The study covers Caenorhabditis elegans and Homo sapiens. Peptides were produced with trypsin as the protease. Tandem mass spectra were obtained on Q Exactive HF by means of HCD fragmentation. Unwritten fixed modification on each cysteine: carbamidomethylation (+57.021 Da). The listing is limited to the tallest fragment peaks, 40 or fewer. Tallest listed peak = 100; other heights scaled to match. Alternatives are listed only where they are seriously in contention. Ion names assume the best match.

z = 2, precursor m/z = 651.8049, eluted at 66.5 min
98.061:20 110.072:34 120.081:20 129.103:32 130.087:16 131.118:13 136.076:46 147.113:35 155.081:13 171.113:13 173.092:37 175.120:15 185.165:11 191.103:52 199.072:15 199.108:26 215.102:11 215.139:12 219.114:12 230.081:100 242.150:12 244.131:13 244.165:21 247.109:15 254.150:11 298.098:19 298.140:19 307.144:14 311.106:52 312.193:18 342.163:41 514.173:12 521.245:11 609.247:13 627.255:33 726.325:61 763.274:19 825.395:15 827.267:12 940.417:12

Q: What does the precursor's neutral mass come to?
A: 1301.595 Da; that is (m/z − 1.00728) times 2.

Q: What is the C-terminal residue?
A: Alanine, written A.

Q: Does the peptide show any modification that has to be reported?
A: The answer is no.

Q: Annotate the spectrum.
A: 191.103 -> y2 +TA; 298.098 -> b2 +CH; 514.173 -> b4 +DT; 627.255 -> b5 +L; 726.325 -> b6 +V; 825.395 -> b7 +V; 940.417 -> b8 +D; 173.092 -> y2-H2O; 244.131 -> y3-H2O; 609.247 -> b5-H2O; 110.072 -> immonium H

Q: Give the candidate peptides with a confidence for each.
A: CHDTLVVDTATA
Confidence: near certain